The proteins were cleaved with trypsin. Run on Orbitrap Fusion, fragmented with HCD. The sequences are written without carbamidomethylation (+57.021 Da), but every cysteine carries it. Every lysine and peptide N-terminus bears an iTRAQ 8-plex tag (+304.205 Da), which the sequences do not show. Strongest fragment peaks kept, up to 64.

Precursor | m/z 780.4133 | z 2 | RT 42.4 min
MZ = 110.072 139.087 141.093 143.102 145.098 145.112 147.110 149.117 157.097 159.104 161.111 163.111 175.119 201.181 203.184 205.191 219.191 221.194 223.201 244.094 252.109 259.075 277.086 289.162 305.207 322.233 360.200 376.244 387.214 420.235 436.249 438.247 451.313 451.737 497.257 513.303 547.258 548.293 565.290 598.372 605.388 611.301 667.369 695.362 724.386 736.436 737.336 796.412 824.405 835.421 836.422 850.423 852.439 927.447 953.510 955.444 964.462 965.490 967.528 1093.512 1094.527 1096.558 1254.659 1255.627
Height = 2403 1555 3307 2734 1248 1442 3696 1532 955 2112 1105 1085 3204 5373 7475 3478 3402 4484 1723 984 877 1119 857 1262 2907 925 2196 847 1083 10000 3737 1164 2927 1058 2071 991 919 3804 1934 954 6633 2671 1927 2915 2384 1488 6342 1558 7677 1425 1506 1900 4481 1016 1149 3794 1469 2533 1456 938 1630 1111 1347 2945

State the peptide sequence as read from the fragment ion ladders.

With m/z 780.4133 and charge 2+, the precursor has a neutral mass of 1558.812 Da.

The y series is read from the C-terminus and starts from water plus a proton (19.018):
y1 451.313: +432.295 = K(+304.21)
y3 605.388: +154.075 = possibly G + P (order not shown)
y4 736.436: +131.048 = M
Taking the last y ion from MH+ leaves 823.38 = a stretch that the mass alone does not identify

b series, N-terminal end first, starting from the mass of a proton (1.007):
b1 420.235: +419.228 = D with the terminal +304.21
b2 548.293: +128.058 = Q
b3 695.362: +147.069 = F
b4 824.405: +129.043 = E
b5 955.444: +131.039 = M
How far from the last b ion to MH+ minus water? 586.36 = a stretch that the mass alone does not identify

These steps get as far as DQFEM(154.075 Da)K, leaving the gaps open.

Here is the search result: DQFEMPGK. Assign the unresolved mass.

Gap 154.075 -> PG (154.074)
Peptide mass: 1558.827 Da (calculated).

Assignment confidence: firm, 99%
Interpreted peaks:
y_1	451.313
y_3	605.388
y_4	736.436
b_1	420.235
b_2	548.293
b_3	695.362
b_4	824.405
b_5	955.444
y_4-17^2	360.200
a_3	667.369
a_4	796.412
a_5	927.447